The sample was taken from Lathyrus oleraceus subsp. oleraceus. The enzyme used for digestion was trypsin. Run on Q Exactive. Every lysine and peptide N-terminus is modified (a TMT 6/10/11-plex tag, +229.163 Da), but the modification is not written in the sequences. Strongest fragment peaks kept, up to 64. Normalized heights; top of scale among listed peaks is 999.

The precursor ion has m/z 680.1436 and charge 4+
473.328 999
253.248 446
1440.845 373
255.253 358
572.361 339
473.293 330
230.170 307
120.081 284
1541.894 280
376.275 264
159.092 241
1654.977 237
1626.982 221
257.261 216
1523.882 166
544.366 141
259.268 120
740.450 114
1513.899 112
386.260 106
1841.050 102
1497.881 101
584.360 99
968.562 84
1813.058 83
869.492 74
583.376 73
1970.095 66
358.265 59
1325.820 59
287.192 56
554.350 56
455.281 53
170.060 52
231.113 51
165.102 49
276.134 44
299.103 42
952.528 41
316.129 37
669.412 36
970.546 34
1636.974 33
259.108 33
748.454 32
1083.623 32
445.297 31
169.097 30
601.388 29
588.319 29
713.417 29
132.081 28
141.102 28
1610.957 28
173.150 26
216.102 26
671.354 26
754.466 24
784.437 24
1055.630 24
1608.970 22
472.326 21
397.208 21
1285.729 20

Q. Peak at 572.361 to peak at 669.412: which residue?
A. The step is 97.051; proline (P) has residue mass 97.053 and matches it.

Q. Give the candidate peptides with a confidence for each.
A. GVSVPALDKDTLWEFQPK
Probability: 0.99

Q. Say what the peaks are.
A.
120.081 imm. F
141.102 int(PA-CO)
159.092 imm. W
169.097 int(PA)
230.170 intact tag
276.134 int(FQ)
287.192 b1
316.129 int(WE)
358.265 a2
376.275 y1
386.260 b2
397.208 int(PALD)
445.297 a3
455.281 b3-H2O
473.293 b3
473.328 y2
544.366 a4
554.350 b4-H2O
572.361 b4
583.376 y3-H2O
584.360 y3-NH3
588.319 int(DKD)
601.388 y3
669.412 b5
740.450 b6
748.454 y4
754.466 int(PALDK)
869.492 int(PALDKD)
968.562 b8
1325.820 b9
1440.845 b10
1513.899 a11
1523.882 b11-H2O
1541.894 b11
1626.982 a12
1636.974 b12-H2O
1654.977 b12
1813.058 a13
1841.050 b13
1970.095 b14

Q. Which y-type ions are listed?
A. y1, y2, y3 and y4.

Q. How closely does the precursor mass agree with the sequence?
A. The calculated m/z equals 680.1425; accordingly, the error equals +1.6 ppm.

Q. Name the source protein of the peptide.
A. V-type proton ATPase catalytic subunit A (KIW84_076861, A0A9D4VYX9, Pisum sativum), residues 124 to 141.

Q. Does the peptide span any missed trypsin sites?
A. Cleavage was missed after K9, for a total of 1.